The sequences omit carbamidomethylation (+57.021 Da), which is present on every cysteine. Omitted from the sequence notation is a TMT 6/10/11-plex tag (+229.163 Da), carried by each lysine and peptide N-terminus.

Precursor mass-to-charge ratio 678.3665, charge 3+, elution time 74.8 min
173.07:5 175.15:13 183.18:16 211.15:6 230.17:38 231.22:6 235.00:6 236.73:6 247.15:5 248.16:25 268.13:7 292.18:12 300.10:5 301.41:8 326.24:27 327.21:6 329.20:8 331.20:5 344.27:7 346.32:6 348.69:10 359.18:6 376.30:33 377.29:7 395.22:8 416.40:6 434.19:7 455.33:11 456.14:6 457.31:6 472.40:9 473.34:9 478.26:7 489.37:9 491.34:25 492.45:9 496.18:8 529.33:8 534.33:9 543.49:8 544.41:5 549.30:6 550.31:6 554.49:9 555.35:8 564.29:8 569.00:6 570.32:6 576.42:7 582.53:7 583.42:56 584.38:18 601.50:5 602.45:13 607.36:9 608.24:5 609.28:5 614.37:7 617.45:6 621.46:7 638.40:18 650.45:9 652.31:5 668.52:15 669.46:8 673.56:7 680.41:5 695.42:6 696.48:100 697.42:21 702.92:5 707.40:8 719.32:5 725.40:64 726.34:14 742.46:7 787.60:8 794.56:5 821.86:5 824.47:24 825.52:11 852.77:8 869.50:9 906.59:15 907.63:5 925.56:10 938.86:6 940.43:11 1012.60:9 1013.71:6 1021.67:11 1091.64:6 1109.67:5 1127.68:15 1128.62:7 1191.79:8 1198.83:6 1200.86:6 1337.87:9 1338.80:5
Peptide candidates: {"PQQIPIDSTVSFGASTR": "99%"}
Mods: only the fixed ones | Calculated monoisotopic mass: 2032.0792 Da | Precursor error: -0.8 ppm | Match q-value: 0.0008 | Organism: Homo sapiens | Precursor neutral mass: 2032.078 Da
Peak labels:
175.15 y1
455.33 b2
473.34 y5-18
491.34 y5
492.45 y5 13C
564.29 y11^2+
583.42 b3
584.38 b3 13C
638.40 y6
668.52 a4
696.48 b4
697.42 b4 13C
707.40 y7-18
725.40 y7
726.34 y7 13C
824.47 y8
825.52 y8 13C
906.59 b6
907.63 b6 13C
925.56 y9
1012.60 y10
1013.71 y10 13C
1021.67 b7
1091.64 b8-17
1127.68 y11
1128.62 y11 13C
1337.87 y13
1338.80 y13 13C

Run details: The origin of the sample is Homo sapiens. The protein sample was treated with trypsin for digestion. Measured on Orbitrap Fusion (HCD). Fragments were measured at unit resolution, so match them within 0.5 m/z.